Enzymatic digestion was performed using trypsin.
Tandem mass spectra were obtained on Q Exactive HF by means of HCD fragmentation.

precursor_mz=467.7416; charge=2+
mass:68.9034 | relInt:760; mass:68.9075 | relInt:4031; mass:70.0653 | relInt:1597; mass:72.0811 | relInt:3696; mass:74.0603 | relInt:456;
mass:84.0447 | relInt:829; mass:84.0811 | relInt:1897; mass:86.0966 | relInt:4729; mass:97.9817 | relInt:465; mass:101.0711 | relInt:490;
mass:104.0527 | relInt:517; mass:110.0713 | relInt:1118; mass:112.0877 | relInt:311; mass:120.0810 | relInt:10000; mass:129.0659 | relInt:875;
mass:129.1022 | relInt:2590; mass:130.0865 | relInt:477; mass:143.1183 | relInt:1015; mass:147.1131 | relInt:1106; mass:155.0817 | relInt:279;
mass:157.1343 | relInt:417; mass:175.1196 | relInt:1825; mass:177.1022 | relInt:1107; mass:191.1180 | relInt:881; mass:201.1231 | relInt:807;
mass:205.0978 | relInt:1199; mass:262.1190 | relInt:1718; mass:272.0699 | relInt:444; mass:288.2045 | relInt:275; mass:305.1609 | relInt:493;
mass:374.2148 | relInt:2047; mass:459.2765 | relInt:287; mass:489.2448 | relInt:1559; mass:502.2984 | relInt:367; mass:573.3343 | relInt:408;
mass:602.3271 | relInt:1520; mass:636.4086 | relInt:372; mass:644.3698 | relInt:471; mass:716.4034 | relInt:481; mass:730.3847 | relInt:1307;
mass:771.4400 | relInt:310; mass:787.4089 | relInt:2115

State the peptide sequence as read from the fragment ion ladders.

The precursor ion (m/z 467.7416, charge 2+) has a neutral mass of 933.469 Da.

The y ions, taken from the C-terminus, build up from water plus a proton (19.018):
y1 175.1196: +156.1018 = R
y ion 374.2148: +199.0952 = possibly A + Q
y ion 489.2448: +115.0300 = D
y ion 602.3271: +113.0823 = L/I
y ion 730.3847: +128.0576 = possibly Q, or A + G
y ion 787.4089: +57.0242 = G
Subtract the last y ion from the whole peptide (MH+): 147.07 = F

Stepping through the b ions from the N-terminus, beginning from a proton (1.007):
b2 205.0978: +204.0905 = possibly F + G
b3 262.1190: +57.0212 = G

b 262.1190 plus y 602.3271 differs from the neutral mass plus two protons by 71.04 = A

What the steps support is FGGALD<199.0952>R; they leave the rest open. Any L could be I.

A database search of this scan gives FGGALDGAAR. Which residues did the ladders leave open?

- GAA: calculated 199.096, observed 199.0952
Total: 933.467 Da calculated, 933.469 Da from the precursor.

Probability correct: 99%
Peak identities: {"175.1196": "y(1)", "374.2148": "y(4)", "489.2448": "y(5)", "602.3271": "y(6)", "730.3847": "y(8)", "787.4089": "y(9)", "205.0978": "b(2)", "262.1190": "b(3)", "177.1022": "a(2)", "101.0711": "internal-GA-CO", "129.0659": "internal-GA", "86.0966": "immonium L/I", "112.0877": "immonium R-NH3", "120.0810": "immonium F"}